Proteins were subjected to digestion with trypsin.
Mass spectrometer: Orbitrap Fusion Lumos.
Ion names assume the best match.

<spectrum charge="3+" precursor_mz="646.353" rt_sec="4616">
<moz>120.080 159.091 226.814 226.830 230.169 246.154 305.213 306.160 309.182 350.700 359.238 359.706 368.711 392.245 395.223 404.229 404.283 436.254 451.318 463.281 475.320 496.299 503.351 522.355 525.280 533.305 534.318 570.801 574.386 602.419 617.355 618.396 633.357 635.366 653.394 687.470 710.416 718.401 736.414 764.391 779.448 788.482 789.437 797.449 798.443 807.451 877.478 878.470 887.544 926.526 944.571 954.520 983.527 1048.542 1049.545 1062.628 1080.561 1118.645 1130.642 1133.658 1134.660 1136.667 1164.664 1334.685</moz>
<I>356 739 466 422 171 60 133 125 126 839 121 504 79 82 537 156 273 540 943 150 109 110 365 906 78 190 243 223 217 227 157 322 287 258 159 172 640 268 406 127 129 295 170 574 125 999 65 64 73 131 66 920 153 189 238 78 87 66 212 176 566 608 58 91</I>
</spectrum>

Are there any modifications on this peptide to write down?
Yes, the following: a TMTpro tag on the N-terminus and a TMTpro tag on K13.

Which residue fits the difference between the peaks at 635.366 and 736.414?
They sit 101.048 apart, and that matches threonine (T) (residue mass 101.048).

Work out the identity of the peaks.
* 451.32 = y_1
* 522.36 = y_2
* 653.39 = y_3
* 710.42 = y_4
* 797.45 = y_5
* 983.53 = y_6
* 392.25 = b_1
* 463.28 = b_2
* 534.32 = b_3
* 635.37 = b_4
* 736.41 = b_5
* 807.45 = b_6
* 954.52 = b_7
* 764.39 = y_12-H2O^2
* 617.36 = b_4-H2O
* 718.40 = b_5-H2O
* 789.44 = b_6-H2O
* 926.53 = a_7
* 120.08 = imm. F
* 159.09 = imm. W
* 305.21 = tag ion

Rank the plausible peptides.
[+304.2071]-SAATTAFWSGMAK[+304.2071], probability 0.99